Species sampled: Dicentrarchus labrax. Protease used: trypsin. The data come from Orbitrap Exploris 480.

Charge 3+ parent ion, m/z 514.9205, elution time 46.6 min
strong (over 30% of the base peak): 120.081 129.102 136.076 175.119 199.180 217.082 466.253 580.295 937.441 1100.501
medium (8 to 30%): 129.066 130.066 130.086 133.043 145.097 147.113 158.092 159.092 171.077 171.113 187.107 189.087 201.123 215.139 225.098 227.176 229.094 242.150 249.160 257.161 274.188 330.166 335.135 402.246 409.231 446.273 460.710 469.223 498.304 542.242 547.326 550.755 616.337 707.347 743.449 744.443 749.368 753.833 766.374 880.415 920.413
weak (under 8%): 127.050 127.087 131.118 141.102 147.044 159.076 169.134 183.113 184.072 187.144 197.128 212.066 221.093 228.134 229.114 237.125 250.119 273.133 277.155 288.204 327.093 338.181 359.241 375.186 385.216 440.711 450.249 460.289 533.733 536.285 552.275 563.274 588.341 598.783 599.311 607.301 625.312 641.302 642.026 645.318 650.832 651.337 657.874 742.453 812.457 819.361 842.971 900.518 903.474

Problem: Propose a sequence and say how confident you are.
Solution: TDIIYGNWNGPHR 99%

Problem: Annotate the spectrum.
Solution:
136.076,imm Y
158.092,y1-NH3
159.092,imm W
175.119,y1
189.087,a2
199.180,int(II-CO)
217.082,b2
221.093,int(YG)
227.176,int(II)
249.160,int(IY-CO)
277.155,int(IY)
330.166,b3
335.135,int(YGN)
409.231,y3
440.711,y7++
460.710,y8-NH3++
466.253,y4
469.223,y8++
542.242,y9-NH3++
550.755,y9++
563.274,y5-NH3
580.295,y5
598.783,y10-NH3++
607.301,y10++
645.318,b6-H2O
766.374,y6
880.415,y7
920.413,y8-NH3
937.441,y8
1100.501,y9

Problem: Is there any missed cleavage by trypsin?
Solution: None were missed.

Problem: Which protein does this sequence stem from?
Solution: Cartilage acidic protein 1b (crtac1b, A0A1L2M119), residues 297 to 309; the same sequence is also encoded elsewhere (other genes: 1).

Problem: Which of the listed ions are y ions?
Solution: y1, y3, y4, y5, y6, y7, y8, y9 and y10.

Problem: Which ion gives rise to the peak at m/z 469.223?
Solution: Assignment for m/z 469.223: y8++, i.e. the last 8 residues (GNWNGPHR), charge 2+.